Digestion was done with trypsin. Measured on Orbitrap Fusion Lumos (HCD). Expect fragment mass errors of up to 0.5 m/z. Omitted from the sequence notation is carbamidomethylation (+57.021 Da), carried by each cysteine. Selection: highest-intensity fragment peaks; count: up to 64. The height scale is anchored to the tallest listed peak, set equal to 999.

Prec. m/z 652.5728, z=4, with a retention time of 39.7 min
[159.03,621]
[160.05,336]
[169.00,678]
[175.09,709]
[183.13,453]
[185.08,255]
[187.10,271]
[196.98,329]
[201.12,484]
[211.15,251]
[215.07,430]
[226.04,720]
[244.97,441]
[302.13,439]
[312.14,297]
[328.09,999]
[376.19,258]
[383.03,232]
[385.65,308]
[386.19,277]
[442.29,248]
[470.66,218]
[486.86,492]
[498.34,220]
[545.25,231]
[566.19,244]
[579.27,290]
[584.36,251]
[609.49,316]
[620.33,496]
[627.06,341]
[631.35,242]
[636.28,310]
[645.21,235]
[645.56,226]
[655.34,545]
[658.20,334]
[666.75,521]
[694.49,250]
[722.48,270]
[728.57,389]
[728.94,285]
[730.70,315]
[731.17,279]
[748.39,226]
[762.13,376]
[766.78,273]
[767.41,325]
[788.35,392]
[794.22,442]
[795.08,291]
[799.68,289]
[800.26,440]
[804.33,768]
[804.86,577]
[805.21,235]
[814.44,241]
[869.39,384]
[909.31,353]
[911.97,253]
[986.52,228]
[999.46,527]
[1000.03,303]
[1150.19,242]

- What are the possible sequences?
  LPVDSVFNKFEDEDSDDVPRKR (99%)

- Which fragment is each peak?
  175.09 (y1), 183.13 (a2), 211.15 (b2), 442.29 (y3-17), 655.34 (y5), 666.75 (y11^2+ or y16^3+), 728.57 (y18^3+), 730.70 (y12^2+), 766.78 (y19^3+), 804.33 (y13^2+), 999.46 (y16^2+)

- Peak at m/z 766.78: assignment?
  The signal at m/z 766.78 is annotated y19^3+: the last 19 residues (DSVFNKFEDEDSDDVPRKR), charge 3+.

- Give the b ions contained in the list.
  b2.